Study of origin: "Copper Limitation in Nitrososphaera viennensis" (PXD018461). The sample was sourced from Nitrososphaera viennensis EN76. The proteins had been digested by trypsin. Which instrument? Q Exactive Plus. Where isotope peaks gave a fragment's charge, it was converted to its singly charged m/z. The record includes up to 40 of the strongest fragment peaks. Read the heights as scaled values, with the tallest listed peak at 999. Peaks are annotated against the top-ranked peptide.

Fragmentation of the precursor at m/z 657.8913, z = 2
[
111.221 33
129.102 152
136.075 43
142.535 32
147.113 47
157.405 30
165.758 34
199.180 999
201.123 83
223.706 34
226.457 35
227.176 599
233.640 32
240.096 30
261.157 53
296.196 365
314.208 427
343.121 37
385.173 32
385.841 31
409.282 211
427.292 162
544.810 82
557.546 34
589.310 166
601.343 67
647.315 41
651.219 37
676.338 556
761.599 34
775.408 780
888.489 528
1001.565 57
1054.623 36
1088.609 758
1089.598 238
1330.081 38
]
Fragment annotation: 147.113 = y1 +K, 261.157 = y2 +N, 589.310 = y5 +GRD, 676.338 = y6 +S, 775.408 = y7 +V, 888.489 = y8 +L, 1001.565 = y9 +L, 1088.609 = y10 +S, 544.810 = y10 2+, 601.343 = y11 2+ +I, 227.176 = b2 +II, 314.208 = b3 +S, 427.292 = b4 +L, 1054.623 = b10, 129.102 = y1-H2O, 296.196 = b3-H2O, 409.282 = b4-H2O, 199.180 = a2, 201.123 = int(IS)
Top candidate: IISLLVSGRDNK
Probability correct: 99%
Molecular formula: C57H103N17O18; Calculated mass: 1313.7667 Da; Intensity explained: 88%; Backbone bonds with an ion: 9 of 11; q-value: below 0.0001; Species: Nitrososphaera viennensis; Precursor neutral mass: 1313.768 Da